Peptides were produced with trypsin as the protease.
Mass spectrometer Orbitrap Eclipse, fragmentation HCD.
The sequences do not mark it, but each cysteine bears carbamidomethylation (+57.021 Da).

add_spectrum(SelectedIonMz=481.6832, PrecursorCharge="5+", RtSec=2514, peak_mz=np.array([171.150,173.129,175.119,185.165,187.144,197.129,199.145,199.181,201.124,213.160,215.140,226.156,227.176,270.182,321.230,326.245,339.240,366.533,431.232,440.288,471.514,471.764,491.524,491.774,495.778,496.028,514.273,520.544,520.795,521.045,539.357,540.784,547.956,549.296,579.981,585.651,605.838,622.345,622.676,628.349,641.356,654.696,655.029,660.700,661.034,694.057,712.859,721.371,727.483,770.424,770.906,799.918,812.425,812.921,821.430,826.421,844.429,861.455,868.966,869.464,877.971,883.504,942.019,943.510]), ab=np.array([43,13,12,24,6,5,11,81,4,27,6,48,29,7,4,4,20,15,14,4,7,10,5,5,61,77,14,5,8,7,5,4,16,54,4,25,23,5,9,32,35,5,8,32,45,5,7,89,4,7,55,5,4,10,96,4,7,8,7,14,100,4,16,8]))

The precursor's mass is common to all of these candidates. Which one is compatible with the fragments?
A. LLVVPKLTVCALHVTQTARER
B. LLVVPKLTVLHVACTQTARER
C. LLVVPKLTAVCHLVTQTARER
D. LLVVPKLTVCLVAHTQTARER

Selected: A, LLVVPKLTVCALHVTQTARER. Totals of matched b and y ions: 19 for A, 15 for B, 15 for C and 16 for D.

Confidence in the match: very high
Peak identities:
ion	m/z
y1	175.119
y7	861.455
y7(2+)	431.232
y9(2+)	549.296
y9(3+)	366.533
y10(2+)	605.838
y11(2+)	641.356
y12(2+)	721.371
y13(2+)	770.906
y13(3+)	514.273
y14(2+)	821.430
y14(3+)	547.956
y15(2+)	877.971
y15(3+)	585.651
y16(2+)	942.019
y16(3+)	628.349
y17(3+)	660.700
b2	227.176
b3	326.245
y7-NH3	844.429
y8-H2O(2+)	471.764
y9-NH3(2+)	540.784
y12-NH3(2+)	712.859
y14-H2O(2+)	812.425
y14-NH3(2+)	812.921
y15-H2O(2+)	868.966
y15-NH3(2+)	869.464
a2	199.181
internal-VV-CO	171.150
internal-TV-CO	173.129
internal-LV-CO	185.165
internal-LT-CO	187.144
internal-VP	197.129
internal-VV	199.145
internal-TV	201.124
internal-LV	213.160
internal-LT	215.140
internal-PK	226.156
internal-PKL	339.240
internal-PKLT	440.288
internal-PKLTV	539.357
y17(3+)+i	661.034